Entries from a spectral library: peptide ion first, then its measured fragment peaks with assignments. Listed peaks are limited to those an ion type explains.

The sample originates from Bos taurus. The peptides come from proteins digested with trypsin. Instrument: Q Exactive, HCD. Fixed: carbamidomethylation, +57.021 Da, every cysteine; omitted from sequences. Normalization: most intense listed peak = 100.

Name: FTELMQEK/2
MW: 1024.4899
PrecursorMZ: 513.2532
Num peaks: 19
147.113 32 y(1)
215.140 13 int(EL-28)
221.129 70 a(2)
225.124 7 int(EL-18)
243.135 11 int(EL)
249.124 24 b(2)
258.144 11 y(2)-18
260.106 11 int(MQ)
276.156 14 y(2)
360.158 13 b(3)-18
386.203 21 y(3)-18
387.189 23 y(3)-17
404.215 16 y(3)
502.234 6 int(ELMQ)
535.255 49 y(4)
648.339 55 y(5)
759.371 15 y(6)-18
777.381 100 y(6)
878.428 56 y(7)
Probability correct: 99%

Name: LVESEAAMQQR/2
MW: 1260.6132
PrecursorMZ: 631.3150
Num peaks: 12
175.120 15 y(1)
185.165 21 a(2)
213.160 13 b(2)
431.237 6 y(3)
562.276 8 y(4)
633.316 15 y(5)
704.350 16 y(6)
831.402 100 b(8)
833.394 9 y(7)
920.421 17 y(8)
1031.447 7 y(9)-18
1049.471 27 y(9)
Probability correct: 99%

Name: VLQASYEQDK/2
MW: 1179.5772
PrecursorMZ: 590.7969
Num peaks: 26
147.113 25 y(1)
172.108 6 int(QA-28)
185.165 83 a(2)
200.103 7 int(QA)
213.160 37 b(2)
242.150 12 int(LQ)
244.094 6 int(QD)
262.140 13 y(2)
313.185 5 int(LQA)
341.218 25 b(3)
373.174 10 y(3)-17
385.174 7 y(6)^2
390.198 14 y(3)
475.714 53 y(8)-18^2
484.721 7 y(8)^2
501.235 6 y(4)-18
519.238 20 y(4)
532.744 6 y(9)-17^2
682.305 18 y(5)
769.333 61 y(6)
840.374 100 y(7)
950.427 10 y(8)-18
951.412 55 y(8)-17
968.430 55 y(8)
1081.515 9 y(9)
1082.515 11 y(9) M+1
Probability correct: 99%